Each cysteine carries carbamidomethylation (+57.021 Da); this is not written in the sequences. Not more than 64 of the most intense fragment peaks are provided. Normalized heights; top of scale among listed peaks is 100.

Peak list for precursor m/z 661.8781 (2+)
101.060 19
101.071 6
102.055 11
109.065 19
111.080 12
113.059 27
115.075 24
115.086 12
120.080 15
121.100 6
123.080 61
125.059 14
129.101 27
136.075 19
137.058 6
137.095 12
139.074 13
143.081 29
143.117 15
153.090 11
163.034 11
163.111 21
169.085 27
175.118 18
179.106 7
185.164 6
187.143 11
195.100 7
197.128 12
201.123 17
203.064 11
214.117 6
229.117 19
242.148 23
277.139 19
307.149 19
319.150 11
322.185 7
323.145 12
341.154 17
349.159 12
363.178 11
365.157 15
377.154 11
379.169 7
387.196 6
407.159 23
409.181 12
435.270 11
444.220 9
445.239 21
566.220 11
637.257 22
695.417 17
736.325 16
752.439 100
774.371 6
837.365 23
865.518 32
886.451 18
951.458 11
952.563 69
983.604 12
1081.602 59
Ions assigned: 175.118 y1 +R, 322.185 y2 +F, 435.270 y3 +L, 695.417 y5 +FI, 752.439 y6 +G, 865.518 y7 +L, 952.563 y8 +S, 1081.602 y9 +E, 143.081 b2 +AA, 242.148 b3 +V, 115.086 a2, 102.055 imm E, 120.080 imm F
Best hit: AAVESLGFILFR
Assignment confidence: 0.99
Could also be: none found
Modifications: none | Formula: C63H99N15O16 | Precursor mass error: +1.7 ppm | Matched intensity: 34% | Cleavages seen: 9 of 11 | Measured neutral mass: 1321.742 Da | Stretches of unproven order: F8-I9

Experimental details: Organisms in this study: Homo sapiens and Mus musculus. For digestion, trypsin was used. Charge deconvolution was applied to those fragments whose charge was readable.